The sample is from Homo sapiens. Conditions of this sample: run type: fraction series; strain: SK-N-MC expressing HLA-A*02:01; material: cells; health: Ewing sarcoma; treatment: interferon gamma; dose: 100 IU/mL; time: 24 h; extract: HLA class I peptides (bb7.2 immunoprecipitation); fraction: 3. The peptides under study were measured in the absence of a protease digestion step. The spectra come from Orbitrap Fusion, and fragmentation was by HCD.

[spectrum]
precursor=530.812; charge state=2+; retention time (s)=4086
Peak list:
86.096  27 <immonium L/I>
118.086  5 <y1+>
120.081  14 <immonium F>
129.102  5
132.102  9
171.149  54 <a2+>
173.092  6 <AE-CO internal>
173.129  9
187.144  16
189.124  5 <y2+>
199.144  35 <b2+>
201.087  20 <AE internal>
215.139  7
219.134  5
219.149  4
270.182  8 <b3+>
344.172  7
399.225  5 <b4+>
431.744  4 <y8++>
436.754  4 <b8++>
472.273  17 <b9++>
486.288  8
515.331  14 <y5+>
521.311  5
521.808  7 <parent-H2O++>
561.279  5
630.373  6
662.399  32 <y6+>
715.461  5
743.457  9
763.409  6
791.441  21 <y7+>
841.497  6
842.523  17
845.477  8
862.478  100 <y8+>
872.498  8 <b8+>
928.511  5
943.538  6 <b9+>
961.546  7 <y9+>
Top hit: VVAEFGRIAV, probability 99%
Modified residues: none | Intensity explained: 74% | Protein: COMM domain-containing protein 2 (COMMD2, Q86X83) | Species: Homo sapiens